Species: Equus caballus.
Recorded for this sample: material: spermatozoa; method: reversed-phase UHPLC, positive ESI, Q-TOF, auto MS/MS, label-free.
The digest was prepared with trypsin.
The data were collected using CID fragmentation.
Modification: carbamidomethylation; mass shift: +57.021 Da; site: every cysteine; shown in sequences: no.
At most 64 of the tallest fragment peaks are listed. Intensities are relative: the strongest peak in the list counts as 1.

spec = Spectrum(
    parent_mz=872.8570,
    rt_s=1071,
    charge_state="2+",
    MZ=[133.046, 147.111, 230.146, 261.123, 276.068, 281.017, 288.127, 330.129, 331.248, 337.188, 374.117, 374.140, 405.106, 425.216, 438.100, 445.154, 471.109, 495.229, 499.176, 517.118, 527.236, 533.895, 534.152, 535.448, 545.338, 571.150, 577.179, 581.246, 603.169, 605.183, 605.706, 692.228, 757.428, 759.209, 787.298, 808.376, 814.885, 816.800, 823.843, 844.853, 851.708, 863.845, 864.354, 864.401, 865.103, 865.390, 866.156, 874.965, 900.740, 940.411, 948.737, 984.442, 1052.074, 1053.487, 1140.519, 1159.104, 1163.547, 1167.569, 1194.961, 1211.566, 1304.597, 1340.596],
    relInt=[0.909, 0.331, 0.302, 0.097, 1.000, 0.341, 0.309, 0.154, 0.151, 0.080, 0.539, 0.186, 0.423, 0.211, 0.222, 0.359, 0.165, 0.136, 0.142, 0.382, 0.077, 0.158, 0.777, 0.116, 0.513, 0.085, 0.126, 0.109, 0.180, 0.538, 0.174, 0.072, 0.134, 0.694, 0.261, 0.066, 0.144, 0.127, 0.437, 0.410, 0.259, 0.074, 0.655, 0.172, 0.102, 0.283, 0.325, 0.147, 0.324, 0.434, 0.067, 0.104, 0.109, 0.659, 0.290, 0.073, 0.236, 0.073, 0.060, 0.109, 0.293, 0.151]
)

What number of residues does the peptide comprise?
Residues: 16.

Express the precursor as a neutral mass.
In daltons, 1743.699, from (m/z − 1.00728) × 2.

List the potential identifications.
CDEEASIGNAEGSFMK
P(correct): 99%

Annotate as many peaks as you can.
ion	m/z
y1	147.111
y3	425.216
y9	940.411
y10	1053.487
y11	1140.519
y12	1211.566
y13	1340.596
b2	276.068
b3	405.106
b4	534.152
b5	605.183
b6	692.228
y2-NH3	261.123
y4-NH3	495.229
y8-H2O	865.390
b7-H2O	787.298
precursor-H2O²⁺	863.845
precursor-NH3²⁺	864.354
internal-EEA	330.129
internal-DEE	374.117
internal-DEEA	445.154

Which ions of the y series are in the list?
y1, y3, y9, y10, y11, y12 and y13.

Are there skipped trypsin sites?
No.

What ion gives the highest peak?
That peak, m/z 276.068, is b2: the first 2 residues (CD), charge 1+.